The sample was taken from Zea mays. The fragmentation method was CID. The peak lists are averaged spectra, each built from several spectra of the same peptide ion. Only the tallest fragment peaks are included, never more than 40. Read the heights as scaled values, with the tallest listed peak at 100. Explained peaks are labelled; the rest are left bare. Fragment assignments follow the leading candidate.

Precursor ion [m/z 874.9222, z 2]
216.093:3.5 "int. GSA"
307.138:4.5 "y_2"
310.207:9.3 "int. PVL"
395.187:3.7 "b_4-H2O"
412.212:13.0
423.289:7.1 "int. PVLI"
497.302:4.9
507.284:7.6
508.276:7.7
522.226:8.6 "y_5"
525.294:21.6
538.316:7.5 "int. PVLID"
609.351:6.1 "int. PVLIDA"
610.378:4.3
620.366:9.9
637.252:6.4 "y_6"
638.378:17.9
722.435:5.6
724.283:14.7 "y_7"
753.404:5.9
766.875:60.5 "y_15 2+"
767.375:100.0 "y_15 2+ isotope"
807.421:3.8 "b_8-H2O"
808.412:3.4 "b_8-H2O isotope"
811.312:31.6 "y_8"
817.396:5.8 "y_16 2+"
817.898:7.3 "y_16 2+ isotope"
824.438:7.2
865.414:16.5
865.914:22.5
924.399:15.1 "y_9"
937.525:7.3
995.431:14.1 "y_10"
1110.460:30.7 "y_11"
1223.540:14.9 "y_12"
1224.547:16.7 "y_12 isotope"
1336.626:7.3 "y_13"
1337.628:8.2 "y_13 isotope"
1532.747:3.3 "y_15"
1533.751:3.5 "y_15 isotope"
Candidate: N[Deamidated]TPVLIDALSSDGSAC[Carbamidomethyl]K
Confidence in the match: 0.99
Mods: deamidation on N1 and carbamidomethylation on C16
Monoisotopic mass: 1747.8298 Da